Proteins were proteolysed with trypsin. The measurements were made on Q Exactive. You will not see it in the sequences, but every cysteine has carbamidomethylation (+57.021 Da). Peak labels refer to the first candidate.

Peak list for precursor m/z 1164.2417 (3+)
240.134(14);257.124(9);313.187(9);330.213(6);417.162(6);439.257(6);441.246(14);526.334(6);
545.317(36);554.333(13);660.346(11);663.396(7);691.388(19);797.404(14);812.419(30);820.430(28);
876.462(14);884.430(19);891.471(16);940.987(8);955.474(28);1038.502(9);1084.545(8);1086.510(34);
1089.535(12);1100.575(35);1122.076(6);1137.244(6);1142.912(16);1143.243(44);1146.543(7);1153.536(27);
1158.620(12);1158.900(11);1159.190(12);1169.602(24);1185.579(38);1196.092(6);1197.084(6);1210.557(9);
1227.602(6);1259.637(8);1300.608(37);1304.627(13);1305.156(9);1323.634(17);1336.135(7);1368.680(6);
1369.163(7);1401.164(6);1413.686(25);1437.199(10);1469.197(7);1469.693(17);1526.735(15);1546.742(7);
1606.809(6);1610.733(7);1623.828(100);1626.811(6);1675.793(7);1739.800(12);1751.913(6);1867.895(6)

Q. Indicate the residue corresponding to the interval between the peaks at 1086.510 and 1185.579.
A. Subtraction gives 99.069, which matches the residue mass of valine (V) (99.068).

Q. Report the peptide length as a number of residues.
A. 31 amino acid residues.

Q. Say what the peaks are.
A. 545.317 [y4]; 660.346 [y5 +D]; 797.404 [y6 +H]; 884.430 [y7 +S]; 955.474 [y8 +A]; 1086.510 [y9 +M]; 1185.579 [y10 +V]; 1300.608 [y11 +D]; 1413.686 [y12 +I]; 1623.828 [y14 +PI]; 812.419 [y14²⁺]; 1751.913 [y15 +K]; 876.462 [y15²⁺]; 940.987 [y16²⁺ +E]; 1084.545 [y19²⁺ +GTE]; 1169.602 [y21²⁺ +GL]; 1336.135 [y24²⁺ +AM[Oxidation]D]; 1469.197 [y26²⁺ +HE]; 313.187 [b3 +LAQ]; 441.246 [b4 +Q]; 554.333 [b5 +L]; 691.388 [b6 +H]; 820.430 [b7 +E]; 891.471 [b8 +A]; 1038.502 [b9 +M[Oxidation]]; 1153.536 [b10 +D]; 1210.557 [b11 +G]; 1323.634 [b12 +L]; 1610.733 [b15 +GTE]; 1739.800 [b16 +E]; 1867.895 [b17 +K]; 1606.809 [y14-NH3]; 1437.199 [y26-CH4SO²⁺]; 1089.535 [b10-CH4SO]; 1546.742 [b15-CH4SO]; 1675.793 [b16-CH4SO]; 1259.637 [b23-H2O²⁺]; 526.334 [a5]; 663.396 [a6]; 1142.912 [parent-CH4SO³⁺]; 257.124 [int(QQ)]; 417.162 [int(GTEE)]; 439.257 [int(PIID)]; 1143.243 [parent-CH4SO³⁺+i]; 1469.693 [y26²⁺+i]

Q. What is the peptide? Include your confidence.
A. LAQQLHEAM[Oxidation]DGLGTEEKPIIDVMASHDNKQR
Certainty: 99%

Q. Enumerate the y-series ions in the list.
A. y4, y5, y6, y7, y8, y9, y10, y11, y12, y14, y15, y16, y19, y21, y24 and y26.

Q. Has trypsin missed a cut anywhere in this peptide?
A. 1; cleavage was missed after K29.